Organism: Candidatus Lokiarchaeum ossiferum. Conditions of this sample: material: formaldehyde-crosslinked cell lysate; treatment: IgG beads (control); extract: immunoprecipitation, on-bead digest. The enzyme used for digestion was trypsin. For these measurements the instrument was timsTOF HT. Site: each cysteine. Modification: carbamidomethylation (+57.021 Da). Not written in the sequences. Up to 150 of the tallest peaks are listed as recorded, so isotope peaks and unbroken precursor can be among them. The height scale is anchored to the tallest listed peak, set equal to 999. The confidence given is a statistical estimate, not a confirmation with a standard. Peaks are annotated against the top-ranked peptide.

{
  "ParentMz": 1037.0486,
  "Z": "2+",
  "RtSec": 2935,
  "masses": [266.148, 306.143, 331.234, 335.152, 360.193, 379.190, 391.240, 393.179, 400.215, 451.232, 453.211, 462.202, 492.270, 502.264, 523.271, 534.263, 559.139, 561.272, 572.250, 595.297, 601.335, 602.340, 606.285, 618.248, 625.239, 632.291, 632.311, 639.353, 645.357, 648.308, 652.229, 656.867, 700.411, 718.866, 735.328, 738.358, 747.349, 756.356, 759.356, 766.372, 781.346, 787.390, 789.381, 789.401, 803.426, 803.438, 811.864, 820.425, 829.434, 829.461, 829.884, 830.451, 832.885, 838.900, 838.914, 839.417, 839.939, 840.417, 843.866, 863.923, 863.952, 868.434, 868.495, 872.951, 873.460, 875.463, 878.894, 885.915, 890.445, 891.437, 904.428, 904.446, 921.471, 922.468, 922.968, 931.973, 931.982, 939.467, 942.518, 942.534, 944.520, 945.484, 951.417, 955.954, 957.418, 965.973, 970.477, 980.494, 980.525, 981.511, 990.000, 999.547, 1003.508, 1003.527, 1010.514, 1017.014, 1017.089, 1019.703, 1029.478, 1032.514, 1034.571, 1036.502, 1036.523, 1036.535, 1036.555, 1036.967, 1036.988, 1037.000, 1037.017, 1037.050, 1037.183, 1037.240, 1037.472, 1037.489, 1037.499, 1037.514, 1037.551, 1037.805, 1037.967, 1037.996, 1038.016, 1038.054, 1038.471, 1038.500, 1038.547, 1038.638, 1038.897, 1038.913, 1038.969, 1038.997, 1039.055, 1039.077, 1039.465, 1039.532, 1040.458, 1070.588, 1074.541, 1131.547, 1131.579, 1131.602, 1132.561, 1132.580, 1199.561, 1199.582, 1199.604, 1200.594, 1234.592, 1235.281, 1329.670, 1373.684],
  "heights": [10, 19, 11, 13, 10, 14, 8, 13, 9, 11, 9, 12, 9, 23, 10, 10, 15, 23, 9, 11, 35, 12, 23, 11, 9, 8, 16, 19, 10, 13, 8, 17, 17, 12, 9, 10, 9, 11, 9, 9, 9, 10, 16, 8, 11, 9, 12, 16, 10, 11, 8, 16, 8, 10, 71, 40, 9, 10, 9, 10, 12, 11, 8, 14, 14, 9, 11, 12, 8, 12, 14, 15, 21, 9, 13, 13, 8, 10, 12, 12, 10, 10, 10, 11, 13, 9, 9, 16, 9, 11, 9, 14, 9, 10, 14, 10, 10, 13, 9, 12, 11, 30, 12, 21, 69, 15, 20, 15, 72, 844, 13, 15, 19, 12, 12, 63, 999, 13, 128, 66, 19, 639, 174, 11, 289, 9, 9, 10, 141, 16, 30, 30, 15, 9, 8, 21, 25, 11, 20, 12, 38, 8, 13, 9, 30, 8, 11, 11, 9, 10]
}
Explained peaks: 1037.05: prec 2+; 601.34: b5; 1074.54: y12; 502.26: b4; 1070.59: b10; 1131.58: y13; 700.41: b6; 980.49: y20 2+; 904.45: y10; 999.55: b9; 931.97: y19 2+; 922.97: y19-H2O 2+; 602.34: b5 13C; 942.53: b8; 331.23: y3; 829.43: b7; 1373.68: y15; 1003.51: y11; 1132.58: y13 13C; 789.40: y9
Suggested sequence: IPYQVVELGAVDEGGGGTIAK - 0.99
Molecular formula: C92H149N23O31; Monoisotopic mass: 2072.0790 Da; Precursor error: +1.8 ppm; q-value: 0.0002; Source protein: M18 family aminopeptidase 1 (NEF87_002467, A0ABY6HTI5); Residues: 426-446; Measured neutral mass: 2072.083 Da